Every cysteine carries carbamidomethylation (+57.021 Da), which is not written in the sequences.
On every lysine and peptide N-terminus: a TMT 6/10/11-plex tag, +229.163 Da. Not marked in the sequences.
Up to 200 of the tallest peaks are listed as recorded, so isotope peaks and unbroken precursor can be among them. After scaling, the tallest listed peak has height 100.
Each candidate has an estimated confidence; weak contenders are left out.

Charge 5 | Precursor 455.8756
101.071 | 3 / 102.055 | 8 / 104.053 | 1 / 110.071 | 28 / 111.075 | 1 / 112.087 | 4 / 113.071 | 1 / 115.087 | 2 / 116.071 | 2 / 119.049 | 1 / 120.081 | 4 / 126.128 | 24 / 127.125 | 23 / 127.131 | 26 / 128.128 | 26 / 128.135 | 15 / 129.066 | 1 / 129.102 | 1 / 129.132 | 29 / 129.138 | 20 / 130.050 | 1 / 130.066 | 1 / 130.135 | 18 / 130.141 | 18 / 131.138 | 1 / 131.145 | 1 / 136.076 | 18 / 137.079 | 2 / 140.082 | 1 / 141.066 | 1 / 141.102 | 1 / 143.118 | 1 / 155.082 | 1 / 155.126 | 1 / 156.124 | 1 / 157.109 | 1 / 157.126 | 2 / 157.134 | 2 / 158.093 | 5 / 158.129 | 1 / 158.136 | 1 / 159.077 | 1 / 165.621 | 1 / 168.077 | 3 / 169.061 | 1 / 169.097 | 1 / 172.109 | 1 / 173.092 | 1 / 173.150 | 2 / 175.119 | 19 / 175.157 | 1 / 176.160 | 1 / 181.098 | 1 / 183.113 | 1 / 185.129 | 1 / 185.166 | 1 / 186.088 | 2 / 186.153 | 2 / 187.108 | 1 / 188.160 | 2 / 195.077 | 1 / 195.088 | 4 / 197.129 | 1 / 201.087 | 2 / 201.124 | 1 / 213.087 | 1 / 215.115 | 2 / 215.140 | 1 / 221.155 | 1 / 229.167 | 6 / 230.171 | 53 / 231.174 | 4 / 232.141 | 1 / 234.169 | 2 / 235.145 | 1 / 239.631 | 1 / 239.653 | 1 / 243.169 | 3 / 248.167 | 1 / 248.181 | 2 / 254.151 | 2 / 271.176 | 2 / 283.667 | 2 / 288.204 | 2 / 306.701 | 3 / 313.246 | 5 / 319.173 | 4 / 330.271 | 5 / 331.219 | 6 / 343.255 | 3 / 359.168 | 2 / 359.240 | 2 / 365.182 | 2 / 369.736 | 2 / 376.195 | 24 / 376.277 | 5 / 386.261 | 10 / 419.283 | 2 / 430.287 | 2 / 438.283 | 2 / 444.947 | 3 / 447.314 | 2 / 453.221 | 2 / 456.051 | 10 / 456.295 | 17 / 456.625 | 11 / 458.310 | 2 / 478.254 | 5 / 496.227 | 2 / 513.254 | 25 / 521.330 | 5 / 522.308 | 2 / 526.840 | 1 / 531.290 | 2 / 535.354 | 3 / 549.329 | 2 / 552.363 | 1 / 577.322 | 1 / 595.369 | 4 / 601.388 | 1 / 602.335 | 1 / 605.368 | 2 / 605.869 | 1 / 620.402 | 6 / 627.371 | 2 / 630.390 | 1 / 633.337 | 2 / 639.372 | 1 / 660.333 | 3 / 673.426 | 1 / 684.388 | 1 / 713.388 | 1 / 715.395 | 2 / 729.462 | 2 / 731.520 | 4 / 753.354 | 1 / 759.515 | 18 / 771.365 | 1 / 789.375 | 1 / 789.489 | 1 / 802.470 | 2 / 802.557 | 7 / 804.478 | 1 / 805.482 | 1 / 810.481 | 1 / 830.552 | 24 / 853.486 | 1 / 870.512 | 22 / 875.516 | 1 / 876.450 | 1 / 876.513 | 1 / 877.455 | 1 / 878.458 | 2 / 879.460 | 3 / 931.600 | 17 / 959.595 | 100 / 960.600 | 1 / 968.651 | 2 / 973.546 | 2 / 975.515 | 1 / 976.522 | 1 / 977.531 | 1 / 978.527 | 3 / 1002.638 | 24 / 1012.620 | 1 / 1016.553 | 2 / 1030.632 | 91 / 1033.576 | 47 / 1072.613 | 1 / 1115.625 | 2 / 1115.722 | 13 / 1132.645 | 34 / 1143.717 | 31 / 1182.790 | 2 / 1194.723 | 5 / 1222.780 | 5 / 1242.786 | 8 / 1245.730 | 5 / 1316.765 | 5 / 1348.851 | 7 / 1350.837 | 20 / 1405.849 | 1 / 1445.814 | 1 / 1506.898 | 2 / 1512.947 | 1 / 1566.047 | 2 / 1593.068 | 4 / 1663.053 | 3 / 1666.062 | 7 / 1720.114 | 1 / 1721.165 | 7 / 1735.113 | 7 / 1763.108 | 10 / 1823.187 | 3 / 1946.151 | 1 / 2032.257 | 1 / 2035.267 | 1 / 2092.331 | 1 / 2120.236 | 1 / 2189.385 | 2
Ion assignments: b5 (959.595); b6 (1030.632); intact tag (230.171); y7 (1033.576); y8 (1132.645); b7 (1143.717); reporter ion (129.132); imm(H) (110.071); reporter ion (127.131); reporter ion (128.128); y5 (513.254); b4 (830.552); y4 (376.195); reporter ion (126.128); a6 (1002.638); reporter ion (127.125); y6 (870.512); reporter ion (129.138); y1 (175.119); reporter ion (130.141); b3 (759.515); reporter ion (130.135); imm(Y) (136.076); a5 (931.600); reporter ion (128.135); a7 (1115.722); b10 (1763.108); b8 (1242.786); imm(E) (102.055); a4 (802.557); a10 (1735.113); int VYK (620.402); b1 (331.219); y1-NH3 (158.093); y9 (1245.730); int YK (521.330); y10 (1316.765); a3 (731.520); y3 (319.173); int HG (195.088); intact tag+i (231.174); imm(R-NH3) (112.087); y7-NH3 (1016.553); y4-NH3 (359.168); y2-NH3 (215.115); y5-NH3 (496.227); imm(Y)+i (137.079); y8-NH3 (1115.625); int AI-CO (157.134); int AE (201.087); y2 (232.141); b9 (1405.849); y1-H2O (157.109); int AE-CO (173.092); imm(H)+i (111.075); reporter ion (131.138); int AI (185.129); y6-NH3 (853.486); b5+i (960.600); b6-H2O (1012.620); y11 (1445.814); reporter ion (131.145)
First choice: TAKAEAIVYKHGSGR
Match confidence: 99%
Lower-ranked matches: none close
Modifications: only the fixed ones | Formula: C93[13C]12H174N25[15N]3O27 | Monoisotopic mass: 2274.3417 Da | Mass error: -0.0 ppm | Cleavages seen: 13 of 14 | Protein: Small ribosomal subunit protein uS9m (MRPS9, P82933) | Taxon: Homo sapiens

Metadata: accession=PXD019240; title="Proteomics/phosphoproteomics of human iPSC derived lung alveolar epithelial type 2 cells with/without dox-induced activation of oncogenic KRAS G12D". Sample source (organism): Homo sapiens. Sample details: strain: iPSC line with NKX2-1 GFP and SFTPC tdTomato reporters; material: iPSC-derived alveolar epithelial type 2 cells; genotype: doxycycline-inducible KRAS G12D in AAVS1; extract: whole proteome; tmt mix: doxycycline vs vehicle. Protein digestion was performed with trypsin. The instrument used was Q Exactive HF-X. The software merged each recognised isotope cluster into one peak at charge 1.